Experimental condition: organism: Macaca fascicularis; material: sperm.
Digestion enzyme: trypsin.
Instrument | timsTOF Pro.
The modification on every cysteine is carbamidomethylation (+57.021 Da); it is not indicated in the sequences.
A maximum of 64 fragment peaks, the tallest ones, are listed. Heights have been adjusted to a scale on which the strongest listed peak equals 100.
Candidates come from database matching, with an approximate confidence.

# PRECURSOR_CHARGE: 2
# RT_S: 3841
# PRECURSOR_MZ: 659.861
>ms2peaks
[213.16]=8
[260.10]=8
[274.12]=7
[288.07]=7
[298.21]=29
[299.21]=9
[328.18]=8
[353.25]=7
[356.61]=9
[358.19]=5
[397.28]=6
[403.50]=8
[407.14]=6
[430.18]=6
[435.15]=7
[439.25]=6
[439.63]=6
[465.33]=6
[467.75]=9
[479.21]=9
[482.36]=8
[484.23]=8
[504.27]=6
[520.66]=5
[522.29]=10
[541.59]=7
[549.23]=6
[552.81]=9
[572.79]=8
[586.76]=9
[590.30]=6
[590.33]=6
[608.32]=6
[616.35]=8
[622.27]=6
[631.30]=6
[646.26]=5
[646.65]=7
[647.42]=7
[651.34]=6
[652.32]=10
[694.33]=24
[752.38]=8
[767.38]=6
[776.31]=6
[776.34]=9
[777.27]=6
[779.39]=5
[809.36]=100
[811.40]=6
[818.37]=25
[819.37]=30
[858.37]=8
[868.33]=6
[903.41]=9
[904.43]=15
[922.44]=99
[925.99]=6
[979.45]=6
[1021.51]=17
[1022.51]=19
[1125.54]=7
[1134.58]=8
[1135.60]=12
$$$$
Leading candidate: LALVIN[Deamidated]GDFLDK
Estimated probability: 90%
Formula: C61H99N13O19; Matched intensity: 44%; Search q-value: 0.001; Neutral mass: 1317.707 Da; Residues the ladder does not order: L1-L3, G7-D8, F9-K12
Fragment annotation:
y4+	522.29
y6+	694.33
y7+	809.36
y8+	922.44
y9+	1021.51
b3+	298.21
b4+	397.28
y8-H2O+	904.43
internal VIN[Deamidated]	328.18
internal N[Deamidated]GDF	435.15
y9+ isotope	1022.51